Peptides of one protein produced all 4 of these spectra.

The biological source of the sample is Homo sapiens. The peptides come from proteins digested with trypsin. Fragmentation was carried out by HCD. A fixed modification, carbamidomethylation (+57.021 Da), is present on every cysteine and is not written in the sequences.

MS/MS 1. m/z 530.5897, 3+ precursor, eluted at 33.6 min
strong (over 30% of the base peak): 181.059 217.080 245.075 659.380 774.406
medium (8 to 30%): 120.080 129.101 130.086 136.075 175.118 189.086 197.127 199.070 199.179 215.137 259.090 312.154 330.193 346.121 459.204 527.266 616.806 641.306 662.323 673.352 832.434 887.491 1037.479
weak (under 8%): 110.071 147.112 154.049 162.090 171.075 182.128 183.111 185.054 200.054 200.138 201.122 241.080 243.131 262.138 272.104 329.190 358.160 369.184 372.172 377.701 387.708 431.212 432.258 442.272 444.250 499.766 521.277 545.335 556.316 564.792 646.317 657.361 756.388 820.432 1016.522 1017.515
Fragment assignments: y1 +K = 147.112; y3 +RE = 432.258; y4 +L = 545.335; y5 +N = 659.380; y5^2 = 330.193; y6 +N(+0.98) = 774.406; y6^2 = 387.708; y7 +I = 887.491; y7^2 = 444.250; y8 +E = 1016.522; y10^2 +SE = 616.806; y11^2 +L = 673.352; b2 +DE = 245.075; b3 +L = 358.160; y1-18 = 129.101; y1-17 = 130.086; y6-18 = 756.388; y8-18^2 = 499.766; a2 = 217.080; int. LS-18 = 183.111; int. LS = 201.122; int. EL-28 = 215.137; int. EE-18 = 241.080; int. EL = 243.131; int. EE = 259.090; int. SEE = 346.121; int. EEI = 372.172; int. ELSE = 459.204
Match: DELSEEIN(+0.98)NLREK
P(correct): 99%
Could also be: none found

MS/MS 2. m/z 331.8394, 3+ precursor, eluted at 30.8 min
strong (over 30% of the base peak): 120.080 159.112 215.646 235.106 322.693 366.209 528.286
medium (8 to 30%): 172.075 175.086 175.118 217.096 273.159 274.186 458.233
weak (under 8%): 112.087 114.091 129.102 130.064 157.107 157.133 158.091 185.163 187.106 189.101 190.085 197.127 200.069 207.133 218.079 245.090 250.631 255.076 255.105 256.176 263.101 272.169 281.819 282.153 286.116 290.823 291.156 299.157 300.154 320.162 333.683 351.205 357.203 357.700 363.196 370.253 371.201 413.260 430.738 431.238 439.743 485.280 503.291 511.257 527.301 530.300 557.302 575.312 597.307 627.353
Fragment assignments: y1 +R = 175.118; y2 +V = 274.186; y3^2 +R = 215.646; y4^2 +D = 273.159; y5^2 +V = 322.693; y6^2 +S = 366.209; y7^2 +F = 439.743; b2 +DF = 263.101; y1-18 = 157.107; y1-17 = 158.091; y2-18 = 256.176; y3-17 = 413.260; y3-17^2 = 207.133; y4-18 = 527.301; y4-17 = 528.286; y5-17 = 627.353; y6-18^2 = 357.203; y6-17^2 = 357.700; y7-18^2 = 430.738; b2-18 = 245.090; a2 = 235.106; int. SV-28 = 159.112; int. SV = 187.106; int. VDR = 371.201; int. SVDR = 458.233; immonium R-17 = 112.087; immonium F = 120.080
Match: DFSVDRVR
P(correct): 99%
Could also be: none found

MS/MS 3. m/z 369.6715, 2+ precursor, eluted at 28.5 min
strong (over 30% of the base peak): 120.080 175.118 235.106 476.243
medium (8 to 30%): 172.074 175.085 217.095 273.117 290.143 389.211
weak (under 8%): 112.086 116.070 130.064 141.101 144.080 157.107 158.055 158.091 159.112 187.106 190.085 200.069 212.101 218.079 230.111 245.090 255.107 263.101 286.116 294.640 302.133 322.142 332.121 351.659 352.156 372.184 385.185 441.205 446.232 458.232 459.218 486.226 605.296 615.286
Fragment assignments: y1 +R = 175.118; y2 +D = 290.143; y3 +V = 389.211; y4 +S = 476.243; b2 +DF = 263.101; y1-18 = 157.107; y1-17 = 158.091; y2-17 = 273.117; y3-17 = 372.184; y4-18 = 458.232; y4-17 = 459.218; y4-17^2 = 230.111; y5-18 = 605.296; b2-18 = 245.090; b3-18 = 332.121; a2 = 235.106; int. SV-28 = 159.112; int. SV = 187.106; int. SVD = 302.133; immonium R-17 = 112.086; immonium F = 120.080
Match: DFSVDR
P(correct): 95%
Could also be: none found

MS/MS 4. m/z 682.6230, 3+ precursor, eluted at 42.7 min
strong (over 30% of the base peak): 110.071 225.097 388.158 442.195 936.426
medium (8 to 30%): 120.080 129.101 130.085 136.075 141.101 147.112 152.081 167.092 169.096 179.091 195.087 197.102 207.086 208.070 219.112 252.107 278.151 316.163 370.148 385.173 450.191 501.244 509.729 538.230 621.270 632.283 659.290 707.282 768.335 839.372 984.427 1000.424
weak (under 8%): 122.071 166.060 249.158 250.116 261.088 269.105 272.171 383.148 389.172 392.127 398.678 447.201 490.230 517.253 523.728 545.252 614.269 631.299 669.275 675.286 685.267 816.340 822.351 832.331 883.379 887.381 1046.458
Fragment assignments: y1 +K = 147.112; y2 +M = 278.151; y4 +ME = 538.230; y5 +M(+15.99) = 685.267; y6 +F = 832.331; y8 +PA = 1000.424; b2 +SH = 225.097; b3 +Y = 388.158; b4 +L = 501.244; b5 +M = 632.283; b6^2 +H = 385.173; b7 +N = 883.379; b7^2 = 442.195; b8^2 +Y = 523.728; y1-18 = 129.101; y1-17 = 130.085; y5-64 = 621.270; y6-64 = 768.335; y7-64 = 839.372; y8-64 = 936.426; b2-18 = 207.086; b3-18 = 370.148; b5-18 = 614.269; a2 = 197.102; int. PA-28 = 141.101; int. PA = 169.096; int. AF = 219.112; int. HN = 252.107; int. ME = 261.088; int. MH = 269.105; int. PAF = 316.163; int. MHN = 383.148; int. MEM = 392.127; int. HYLM = 545.252; immonium H = 110.071; immonium F = 120.080; immonium Y = 136.075
Match: SHYLMHNYPAFM(+15.99)MEMK
P(correct): 90%
Could also be: SHYLMHNYPAFMM(+15.99)EMK, probability 10%

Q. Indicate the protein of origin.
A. Retrotransposon-derived protein PEG10 (PEG10, Q86TG7).

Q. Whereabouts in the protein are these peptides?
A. DELSEEINNLREK (7-19), DFSVDR (110-115), DFSVDRVR (110-117), SHYLMHNYPAFMMEMK (140-155).

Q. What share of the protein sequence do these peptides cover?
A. Covered residues: 37/708 (5%).